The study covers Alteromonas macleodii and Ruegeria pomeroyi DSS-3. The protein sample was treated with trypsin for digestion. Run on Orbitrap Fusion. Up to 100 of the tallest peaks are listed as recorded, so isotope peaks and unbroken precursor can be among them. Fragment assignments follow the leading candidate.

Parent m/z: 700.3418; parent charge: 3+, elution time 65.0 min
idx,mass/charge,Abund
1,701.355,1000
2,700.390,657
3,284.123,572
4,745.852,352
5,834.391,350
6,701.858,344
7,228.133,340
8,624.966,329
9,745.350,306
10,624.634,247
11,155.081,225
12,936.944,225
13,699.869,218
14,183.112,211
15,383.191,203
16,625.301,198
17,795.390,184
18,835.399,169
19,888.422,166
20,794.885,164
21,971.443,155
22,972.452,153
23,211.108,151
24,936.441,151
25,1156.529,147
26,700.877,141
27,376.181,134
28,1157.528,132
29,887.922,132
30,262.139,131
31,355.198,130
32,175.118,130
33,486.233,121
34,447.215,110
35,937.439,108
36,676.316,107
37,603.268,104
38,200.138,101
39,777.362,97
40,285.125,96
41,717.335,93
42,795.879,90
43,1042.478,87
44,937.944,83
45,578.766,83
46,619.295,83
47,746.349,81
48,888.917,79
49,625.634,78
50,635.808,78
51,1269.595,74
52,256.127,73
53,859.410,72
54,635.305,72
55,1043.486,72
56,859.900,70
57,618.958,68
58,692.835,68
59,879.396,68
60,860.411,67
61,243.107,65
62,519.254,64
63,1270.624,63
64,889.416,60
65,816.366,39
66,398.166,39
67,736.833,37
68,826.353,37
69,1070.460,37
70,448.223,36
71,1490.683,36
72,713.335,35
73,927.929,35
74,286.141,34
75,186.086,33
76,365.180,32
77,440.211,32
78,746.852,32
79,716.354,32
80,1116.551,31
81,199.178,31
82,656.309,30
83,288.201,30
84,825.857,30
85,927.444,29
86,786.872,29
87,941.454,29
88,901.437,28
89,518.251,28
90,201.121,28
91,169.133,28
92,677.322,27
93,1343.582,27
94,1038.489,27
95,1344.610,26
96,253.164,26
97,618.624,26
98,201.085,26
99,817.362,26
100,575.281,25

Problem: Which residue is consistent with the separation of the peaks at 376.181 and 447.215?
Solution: The observed gap, 71.034, agrees with the residue mass of alanine (A), 71.037.

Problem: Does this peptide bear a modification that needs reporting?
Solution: No modification to report.

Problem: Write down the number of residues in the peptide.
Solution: Length: 21 residues.

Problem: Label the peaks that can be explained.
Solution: y2 262.14, y3 376.18, y4 447.22, y5 518.25, y7 676.32, y8 777.36, y9 834.39, y10 971.44, y10^2 486.23, y11 1042.48, y12 1156.53, y12^2 578.77, y13 1269.60, y13^2 635.31, y15^2 745.35, y16^2 794.89, y17^2 859.41, y18^2 887.92, y19^2 936.44, y19^3 624.63, b2 228.13, y9-H2O 816.37, y15-NH3^2 736.83, y18-NH3^2 879.40, y19-H2O^2 927.44, y19-NH3^2 927.93, b2-NH3 211.11, b4-NH3 365.18, a2 200.14, int(PGE) 284.12, int(PGEV) 383.19, int(NPGE) 398.17, int(PGEVG) 440.21, int(PGE) M+1 285.13, y4 M+1 448.22, y19^3 M+1 624.97, y19^3 M+2 625.30, y19^3 M+3 625.63, y13^2 M+1 635.81, y7 M+1 677.32, y15^2 M+1 745.85, y15^2 M+2 746.35, y15^2 M+3 746.85, y16^2 M+1 795.39, y9 M+1 835.40, y18^2 M+1 888.42, y18^2 M+2 888.92, y18^2 M+3 889.42, y19^2 M+1 936.94, y19^2 M+2 937.44, y19^2 M+3 937.94, y10 M+1 972.45, y11 M+1 1043.49, y12 M+1 1157.53

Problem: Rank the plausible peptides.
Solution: INPGEVGYINAHGTGTAANDK
Confidence: 99%
Alternative assignments: n/a